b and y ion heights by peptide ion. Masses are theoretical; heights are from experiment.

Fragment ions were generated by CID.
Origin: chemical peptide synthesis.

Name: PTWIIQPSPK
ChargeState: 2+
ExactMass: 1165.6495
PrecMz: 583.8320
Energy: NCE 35
mz: [199.108, 244.166, 331.198, 385.187, 391.742, 428.250, 484.782, 498.271, 535.306, 556.309, 611.355, 669.393, 739.414, 782.477, 836.466, 923.499, 968.556, 1020.551, 1069.604]
intensity: [127, 53, 26, 212, 6, 364, 126, 335, 52, 290, 187, 828, 272, 572, 16, 69, 1000, 6, 127]
ion: ["b2+", "y2+", "y3+", "b3+", "y7++", "y4+", "y8++", "b4+", "y9++", "y5+", "b5+", "y6+", "b6+", "y7+", "b7+", "b8+", "y8+", "b9+", "y9+"]

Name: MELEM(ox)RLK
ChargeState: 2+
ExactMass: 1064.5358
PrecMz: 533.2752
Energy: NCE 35
mz: [260.197, 261.090, 282.170, 346.692, 374.174, 403.234, 403.680, 416.298, 460.222, 467.755, 503.217, 563.333, 650.252, 692.376, 805.460, 806.354, 919.438, 934.503]
intensity: [67, 687, 34, 31, 212, 1000, 361, 120, 53, 367, 229, 456, 25, 489, 770, 408, 358, 125]
ion: ["y2+", "b2+", "y4++", "y5++", "b3+", "y6++", "b6++", "y3+", "b7++", "y7++", "b4+", "y4+", "b5+", "y5+", "y6+", "b6+", "b7+", "y7+"]

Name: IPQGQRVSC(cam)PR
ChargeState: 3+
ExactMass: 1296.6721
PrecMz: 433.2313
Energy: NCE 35
mz: [175.119, 211.144, 260.121, 272.172, 309.655, 339.203, 340.696, 390.230, 451.735, 480.246, 513.761, 519.234, 524.283, 544.275, 562.287, 592.801, 618.303, 680.384, 866.484]
intensity: [3, 29, 2, 9, 1, 18, 8, 56, 6, 161, 3, 10, 13, 474, 5, 1000, 2, 1, 1]
ion: ["y1+", "b2+", "y4++", "y2+", "y5++", "b3+", "b6++", "b7++", "y7++", "y8++", "b9++", "y4+", "b5+", "y9++", "b10++", "y10++", "y5+", "b6+", "b8+"]

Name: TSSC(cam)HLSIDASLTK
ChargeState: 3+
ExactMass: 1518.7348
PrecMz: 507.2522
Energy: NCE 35
mz: [147.113, 189.087, 248.160, 260.160, 276.119, 287.108, 317.674, 343.650, 361.245, 374.216, 387.166, 417.732, 436.150, 443.708, 448.277, 474.274, 501.221, 519.314, 536.740, 542.803, 573.209, 580.256, 622.819, 634.341, 666.335, 686.293, 687.322, 709.851, 747.425, 773.325, 834.457, 886.409, 947.541, 1084.600]
intensity: [1, 63, 5, 1, 3, 5, 14, 18, 10, 14, 17, 7, 1, 19, 28, 21, 49, 47, 6, 28, 19, 3, 39, 148, 1000, 9, 3, 190, 55, 21, 64, 6, 11, 4]
ion: ["y1+", "b2+", "y2+", "y5++", "b3+", "b5++", "y6++", "b6++", "y3+", "y7++", "b7++", "y8++", "b4+", "b8++", "y4+", "y9++", "b9++", "y5+", "b10++", "y10++", "b5+", "b11++", "y11++", "y6+", "y12++", "b6+", "b13++", "y13++", "y7+", "b7+", "y8+", "b8+", "y9+", "y10+"]

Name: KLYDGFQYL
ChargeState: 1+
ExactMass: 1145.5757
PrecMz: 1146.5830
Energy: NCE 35
mz: [405.250, 423.224, 520.277, 570.292, 577.298, 724.366, 742.341, 852.425, 905.404, 1015.488, 1018.488]
intensity: [77, 9, 706, 2, 14, 361, 45, 469, 117, 1000, 87]
ion: ["b3+", "y3+", "b4+", "y4+", "b5+", "b6+", "y6+", "b7+", "y7+", "b8+", "y8+"]

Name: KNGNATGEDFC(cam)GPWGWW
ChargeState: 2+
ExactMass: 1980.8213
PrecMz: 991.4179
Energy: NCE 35
mz: [300.167, 391.176, 414.210, 444.196, 448.198, 485.247, 586.294, 626.257, 634.277, 643.316, 731.330, 772.358, 788.352, 796.333, 887.385, 889.373, 948.382, 1034.454, 1095.451, 1194.484, 1210.477, 1251.506, 1339.520, 1348.559, 1396.542, 1497.589, 1534.638, 1568.626, 1591.659, 1682.669, 1739.691, 1777.739, 1853.734]
intensity: [12, 54, 27, 17, 46, 87, 94, 60, 57, 67, 202, 244, 452, 220, 336, 1000, 375, 204, 143, 275, 124, 164, 57, 100, 126, 109, 226, 37, 160, 18, 67, 10, 1]
ion: ["b3+", "y2+", "b4+", "b9++", "y3+", "b5+", "b6+", "b12++", "y4+", "b7+", "y5+", "b8+", "y6+", "b15++", "b9+", "b16++", "y7+", "b10+", "y8+", "b11+", "y9+", "b12+", "y10+", "b13+", "y11+", "y12+", "b14+", "y13+", "b15+", "y14+", "y15+", "b16+", "y16+"]

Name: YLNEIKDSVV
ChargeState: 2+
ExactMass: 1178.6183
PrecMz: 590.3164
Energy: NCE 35
mz: [217.155, 274.158, 277.155, 304.187, 381.213, 391.198, 395.221, 419.214, 438.727, 452.243, 482.243, 508.785, 520.240, 531.777, 547.309, 633.324, 660.393, 761.419, 789.435, 876.446, 903.478, 963.478, 1016.562, 1062.547]
intensity: [49, 13, 293, 8, 1, 109, 43, 22, 11, 83, 157, 420, 333, 1000, 449, 694, 451, 103, 209, 60, 975, 348, 24, 878]
ion: ["y2+", "y5++", "b2+", "y3+", "b6++", "b3+", "y7++", "y4+", "b7++", "y8++", "b8++", "y9++", "b4+", "b9++", "y5+", "b5+", "y6+", "b6+", "y7+", "b7+", "y8+", "b8+", "y9+", "b9+"]

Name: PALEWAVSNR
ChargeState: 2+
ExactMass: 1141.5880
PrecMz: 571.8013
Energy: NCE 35
mz: [169.097, 175.119, 282.181, 289.162, 366.693, 376.194, 411.224, 431.214, 475.262, 487.756, 523.275, 546.299, 597.303, 668.340, 732.379, 767.409, 854.441, 861.421, 968.484, 974.505, 1045.542]
intensity: [127, 82, 218, 133, 33, 468, 593, 15, 487, 46, 13, 606, 285, 296, 1000, 304, 135, 550, 47, 579, 109]
ion: ["b2+", "y1+", "b3+", "y2+", "y6++", "y3+", "b4+", "y7++", "y4+", "y8++", "y9++", "y5+", "b5+", "b6+", "y6+", "b7+", "b8+", "y7+", "b9+", "y8+", "y9+"]

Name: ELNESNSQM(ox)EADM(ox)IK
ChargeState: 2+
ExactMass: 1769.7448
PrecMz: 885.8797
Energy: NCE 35
mz: [260.197, 357.177, 407.232, 435.191, 486.219, 499.220, 522.259, 573.251, 593.296, 643.274, 687.294, 707.795, 722.339, 764.816, 774.326, 821.358, 869.374, 902.385, 997.433, 1049.420, 1084.465, 1178.463, 1198.508, 1249.500, 1285.540, 1364.527, 1414.583, 1511.562, 1528.625, 1624.646]
intensity: [44, 185, 360, 9, 73, 12, 852, 102, 600, 268, 124, 263, 773, 907, 200, 535, 854, 114, 294, 126, 1000, 115, 985, 242, 830, 224, 191, 98, 16, 109]
ion: ["y2+", "b3+", "y3+", "y7++", "b4+", "y8++", "y4+", "b5+", "y5+", "y11++", "b6+", "y12++", "y6+", "y13++", "b7+", "y14++", "y7+", "b8+", "y8+", "b9+", "y9+", "b10+", "y10+", "b11+", "y11+", "b12+", "y12+", "b13+", "y13+", "b14+"]

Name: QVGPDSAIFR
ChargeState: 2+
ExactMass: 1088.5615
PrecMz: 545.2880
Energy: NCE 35
mz: [175.119, 228.134, 285.156, 297.174, 322.187, 354.687, 382.208, 403.214, 431.725, 435.271, 481.259, 497.235, 506.309, 584.267, 593.341, 655.305, 708.367, 768.389, 805.420, 862.442, 915.457, 961.510]
intensity: [139, 166, 39, 1, 1000, 7, 5, 504, 892, 560, 72, 46, 413, 5, 507, 17, 83, 21, 138, 845, 14, 11]
ion: ["y1+", "b2+", "b3+", "y5++", "y2+", "y6++", "b4+", "y7++", "y8++", "y3+", "y9++", "b5+", "y4+", "b6+", "y5+", "b7+", "y6+", "b8+", "y7+", "y8+", "b9+", "y9+"]

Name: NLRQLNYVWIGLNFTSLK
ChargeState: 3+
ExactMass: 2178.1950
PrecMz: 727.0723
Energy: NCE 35
mz: [228.134, 256.651, 260.197, 298.176, 313.193, 347.229, 355.198, 370.214, 384.235, 440.250, 448.277, 451.746, 496.792, 501.280, 512.294, 589.832, 594.320, 595.345, 625.378, 639.366, 650.862, 679.372, 709.388, 720.898, 735.914, 739.421, 777.919, 792.936, 822.472, 834.461, 866.470, 879.493, 898.491, 902.484, 916.994, 960.510, 976.541, 992.578, 1001.553, 1017.052, 1178.657, 1187.632, 1277.725, 1300.716, 1357.738, 1440.789, 1795.974]
intensity: [11, 3, 23, 11, 21, 98, 34, 8, 18, 48, 76, 23, 91, 78, 50, 111, 427, 163, 69, 37, 575, 261, 1000, 79, 33, 45, 43, 51, 152, 98, 168, 543, 34, 108, 150, 58, 37, 151, 125, 32, 104, 60, 14, 9, 2, 4, 3]
ion: ["b2+", "b4++", "y2+", "y5++", "b5++", "y3+", "y6++", "b6++", "b3+", "y8++", "y4+", "b7++", "y9++", "b8++", "b4+", "y10++", "b9++", "y5+", "b5+", "y11++", "b10++", "b11++", "y6+", "y12++", "b12++", "b6+", "y13++", "b13++", "y7+", "y14++", "b14++", "y8+", "y15++", "b7+", "b15++", "b16++", "y16++", "y9+", "b8+", "b17++", "y10+", "b9+", "y11+", "b10+", "b11+", "y12+", "y15+"]

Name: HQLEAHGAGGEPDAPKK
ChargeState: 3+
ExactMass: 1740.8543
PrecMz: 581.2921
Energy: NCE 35
mz: [222.152, 266.125, 275.208, 290.148, 328.192, 358.677, 372.261, 379.209, 387.188, 421.224, 422.707, 443.298, 449.735, 451.217, 479.728, 485.254, 508.251, 513.764, 544.249, 617.812, 650.289, 655.377, 682.334, 685.808, 716.347, 734.334, 738.876, 773.369, 784.420, 798.382, 802.905, 841.441, 844.406, 898.463, 901.427, 958.449, 969.500, 1026.521, 1087.492, 1163.580, 1184.544, 1234.617, 1299.571, 1363.660, 1370.608]
intensity: [5, 178, 29, 2, 31, 228, 158, 35, 351, 8, 298, 592, 27, 168, 88, 14, 259, 146, 614, 384, 1000, 493, 38, 379, 146, 35, 609, 22, 39, 196, 473, 94, 25, 255, 13, 10, 98, 200, 56, 24, 3, 10, 8, 1, 44]
ion: ["y4++", "b2+", "y2+", "b5++", "y6++", "b6++", "y3+", "b3+", "b7++", "y8++", "b8++", "y4+", "y9++", "b9++", "b10++", "y10++", "b4+", "y11++", "b11++", "y13++", "b13++", "y6+", "y14++", "b14++", "b6+", "b15++", "y15++", "b7+", "y7+", "b16++", "y16++", "y8+", "b8+", "y9+", "b9+", "b10+", "y10+", "y11+", "b11+", "y12+", "b12+", "y13+", "b13+", "y14+", "b14+"]

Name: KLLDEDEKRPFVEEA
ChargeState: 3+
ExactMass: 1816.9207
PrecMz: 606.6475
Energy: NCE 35
mz: [178.139, 219.098, 235.652, 242.186, 348.140, 355.270, 357.687, 422.208, 424.219, 447.209, 470.297, 488.267, 552.788, 564.306, 599.340, 610.301, 612.833, 674.823, 686.367, 691.330, 714.367, 732.336, 735.901, 788.878, 800.422, 843.409, 845.420, 847.431, 864.944, 971.504, 975.526, 1104.568, 1127.605, 1219.595, 1224.658, 1348.638, 1463.665]
intensity: [1, 20, 1, 17, 15, 18, 3, 4, 4, 6, 104, 118, 389, 89, 20, 6, 3, 239, 78, 54, 314, 89, 403, 514, 953, 94, 1000, 55, 537, 6, 13, 4, 6, 2, 1, 1, 1]
ion: ["b3++", "y2+", "b4++", "b2+", "y3+", "b3+", "b6++", "b7++", "y7++", "y4+", "b4+", "y8++", "y9++", "b9++", "b5+", "y10++", "b10++", "y11++", "b11++", "y6+", "b6+", "y12++", "b12++", "y13++", "b13++", "b7+", "y14++", "y7+", "b14++", "b8+", "y8+", "y9+", "b9+", "y10+", "b10+", "y11+", "y12+"]